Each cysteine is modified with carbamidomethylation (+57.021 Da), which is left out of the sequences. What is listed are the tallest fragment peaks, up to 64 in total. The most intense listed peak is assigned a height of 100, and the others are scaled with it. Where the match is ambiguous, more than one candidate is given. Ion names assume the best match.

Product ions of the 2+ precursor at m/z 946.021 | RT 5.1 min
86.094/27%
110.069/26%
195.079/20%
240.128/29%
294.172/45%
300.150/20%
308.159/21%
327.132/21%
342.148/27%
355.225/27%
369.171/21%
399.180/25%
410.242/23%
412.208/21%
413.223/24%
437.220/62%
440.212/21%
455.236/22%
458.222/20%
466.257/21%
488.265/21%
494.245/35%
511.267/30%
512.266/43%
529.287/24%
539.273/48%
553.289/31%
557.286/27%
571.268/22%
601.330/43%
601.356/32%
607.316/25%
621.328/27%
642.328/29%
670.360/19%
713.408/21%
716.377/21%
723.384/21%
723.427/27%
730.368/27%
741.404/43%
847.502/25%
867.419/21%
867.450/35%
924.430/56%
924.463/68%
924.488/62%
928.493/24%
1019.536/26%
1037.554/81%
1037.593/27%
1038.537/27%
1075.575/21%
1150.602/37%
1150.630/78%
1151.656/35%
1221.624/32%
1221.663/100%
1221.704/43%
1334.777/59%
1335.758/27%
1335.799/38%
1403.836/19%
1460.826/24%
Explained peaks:
- 488.265: y4
- 601.356: y5
- 867.450: y7
- 924.463: y8
- 1037.554: y9
- 1150.630: y10
- 1221.663: y11
- 1334.777: y12
- 557.286: b6
- 741.404: b8
- 1460.826: b15
- 1019.536: y9-18
- 369.171: b4-18
- 539.273: b6-18
- 86.094: immonium L/I
- 110.069: immonium H
Rank 1: VGTEGLLAILGHELGHFK
How sure: firm
Alternatives: n/a
Calculated mass: 1890.0363 Da
Cleavages seen: 9 of 17
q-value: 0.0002
Observed mass: 1890.027 Da

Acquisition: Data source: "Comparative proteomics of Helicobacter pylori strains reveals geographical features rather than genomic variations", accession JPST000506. Sample details: organism: Helicobacter pylori. Protease for the digest: trypsin.